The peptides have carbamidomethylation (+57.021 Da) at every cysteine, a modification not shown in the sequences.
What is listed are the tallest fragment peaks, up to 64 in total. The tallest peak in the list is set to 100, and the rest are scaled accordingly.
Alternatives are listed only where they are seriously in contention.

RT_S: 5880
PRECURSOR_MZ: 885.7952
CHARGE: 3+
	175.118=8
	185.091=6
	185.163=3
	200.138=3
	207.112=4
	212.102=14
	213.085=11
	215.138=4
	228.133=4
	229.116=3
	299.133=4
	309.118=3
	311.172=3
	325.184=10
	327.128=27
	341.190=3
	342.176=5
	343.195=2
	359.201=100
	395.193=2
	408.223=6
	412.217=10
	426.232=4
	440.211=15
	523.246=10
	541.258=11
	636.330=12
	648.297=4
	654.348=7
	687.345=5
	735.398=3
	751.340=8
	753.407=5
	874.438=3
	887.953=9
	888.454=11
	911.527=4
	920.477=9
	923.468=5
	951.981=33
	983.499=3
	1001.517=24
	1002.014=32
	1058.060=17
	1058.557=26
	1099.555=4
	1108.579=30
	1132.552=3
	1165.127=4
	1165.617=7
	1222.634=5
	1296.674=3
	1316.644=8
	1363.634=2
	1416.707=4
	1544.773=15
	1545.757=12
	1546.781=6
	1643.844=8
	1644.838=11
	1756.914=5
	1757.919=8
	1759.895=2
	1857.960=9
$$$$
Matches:
#1 DPNLTLVGAGTTLGGRPDYALVDPSR [0.90]
Mods: none
Molecular formula: C115H187N33O39
Calculated mass: 2654.3664 Da
Error: -1.0 ppm
Bond coverage: 12 of 25
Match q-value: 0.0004
Neutral mass: 2654.364 Da
Residues whose order the peaks leave open: D1-P2, G10-R16, P17-D18, Y19-D23, P24-S25
Marked peaks: {"y1": 175.12, "a2": 185.09, "int(NL-CO)": 200.14, "int(PN)": 212.10, "b2": 213.09, "int(LT)": 215.14, "int(NL)": 228.13, "a3": 299.13, "b3-H2O": 309.12, "int(PNL)": 325.18, "b3": 327.13, "y3-H2O": 341.19, "y3-NH3": 342.18, "y3": 359.20, "a4": 412.22, "int(PNLT)": 426.23, "b4": 440.21, "b5-H2O": 523.25, "b5": 541.26, "b6-H2O": 636.33, "b6": 654.35, "b7-H2O": 735.40, "b7": 753.41, "y17++": 887.95, "y17++ 13C": 888.45, "y8": 920.48, "y18++": 923.47, "y19++": 951.98, "y20++": 1001.52, "y20++ 13C": 1002.01, "y21++": 1058.06, "y21++ 13C": 1058.56, "y22++": 1108.58, "y10": 1132.55, "y23++": 1165.13}

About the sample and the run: Proteins were cut into peptides with trypsin. Spectra from Q Exactive.